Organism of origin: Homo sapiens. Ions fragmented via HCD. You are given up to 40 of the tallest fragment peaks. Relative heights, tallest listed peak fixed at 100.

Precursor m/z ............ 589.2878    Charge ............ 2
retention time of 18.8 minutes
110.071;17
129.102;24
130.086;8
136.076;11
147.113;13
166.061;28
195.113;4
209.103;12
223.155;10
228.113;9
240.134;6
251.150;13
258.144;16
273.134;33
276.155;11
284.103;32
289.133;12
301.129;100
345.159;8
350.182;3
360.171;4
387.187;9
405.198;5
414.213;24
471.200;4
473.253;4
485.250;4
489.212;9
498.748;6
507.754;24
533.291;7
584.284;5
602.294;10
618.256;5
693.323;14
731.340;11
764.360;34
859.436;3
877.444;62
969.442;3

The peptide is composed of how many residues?
Peptide length = 9 residues.

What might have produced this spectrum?
1) YHLAC(+57.02)KEEK (confidence 99%)

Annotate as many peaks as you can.
110.071 (imm H), 129.102 (y1-H2O), 130.086 (y1-NH3), 136.076 (imm Y), 147.113 (y1), 223.155 (HL-CO internal), 251.150 (HL internal), 258.144 (y2-H2O), 273.134 (a2), 276.155 (y2), 289.133 (C(+57.02)K internal), 301.129 (b2), 345.159 (LAC(+57.02) internal), 360.171 (AC(+57.02)K internal), 387.187 (b6^2), 405.198 (y3), 414.213 (b3), 473.253 (LAC(+57.02)K internal), 485.250 (b4), 489.212 (AC(+57.02)KE internal), 498.748 (y8-H2O^2), 507.754 (y8^2), 533.291 (y4), 693.323 (y5), 764.360 (y6), 859.436 (y7-H2O), 877.444 (y7)

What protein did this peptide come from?
Protein kinase C and casein kinase substrate in neurons protein 1 (PACSIN1, Q9BY11), residues 160 to 168.